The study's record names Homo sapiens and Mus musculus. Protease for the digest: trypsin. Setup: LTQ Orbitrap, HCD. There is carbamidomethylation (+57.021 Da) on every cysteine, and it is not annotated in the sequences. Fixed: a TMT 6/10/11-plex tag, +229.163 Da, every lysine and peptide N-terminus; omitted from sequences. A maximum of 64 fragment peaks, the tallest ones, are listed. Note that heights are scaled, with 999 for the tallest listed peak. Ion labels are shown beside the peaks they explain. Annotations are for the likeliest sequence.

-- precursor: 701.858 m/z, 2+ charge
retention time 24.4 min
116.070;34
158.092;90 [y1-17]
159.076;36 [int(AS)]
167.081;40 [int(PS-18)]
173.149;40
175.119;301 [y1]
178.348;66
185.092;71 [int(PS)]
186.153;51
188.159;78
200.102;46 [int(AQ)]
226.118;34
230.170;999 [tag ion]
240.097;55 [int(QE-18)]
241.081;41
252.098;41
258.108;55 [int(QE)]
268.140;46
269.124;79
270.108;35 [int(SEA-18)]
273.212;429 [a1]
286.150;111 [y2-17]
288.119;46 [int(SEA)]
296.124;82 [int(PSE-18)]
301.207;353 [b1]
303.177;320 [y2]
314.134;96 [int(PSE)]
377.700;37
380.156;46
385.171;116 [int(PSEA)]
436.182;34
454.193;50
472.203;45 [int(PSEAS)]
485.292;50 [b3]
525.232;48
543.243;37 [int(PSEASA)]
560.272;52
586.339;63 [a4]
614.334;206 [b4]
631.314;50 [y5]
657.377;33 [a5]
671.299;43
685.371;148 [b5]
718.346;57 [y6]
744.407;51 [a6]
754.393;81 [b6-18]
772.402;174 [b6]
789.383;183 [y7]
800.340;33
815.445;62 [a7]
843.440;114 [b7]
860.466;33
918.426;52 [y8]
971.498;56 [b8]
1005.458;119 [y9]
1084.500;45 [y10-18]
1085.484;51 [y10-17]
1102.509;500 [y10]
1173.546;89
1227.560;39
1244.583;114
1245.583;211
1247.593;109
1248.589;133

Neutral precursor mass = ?
That works out to 1401.701 Da: (m/z − 1.00728) × 2.

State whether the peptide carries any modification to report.
No modification to report.

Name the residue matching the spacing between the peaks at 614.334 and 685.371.
Gap: 71.037 | Match: alanine (A) | Residue mass: 71.037

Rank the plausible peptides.
APSEASAQEQR, probability 99%

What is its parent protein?
rRNA methyltransferase 3, mitochondrial (MRM3, Q9HC36, Homo sapiens), residues 61 to 71.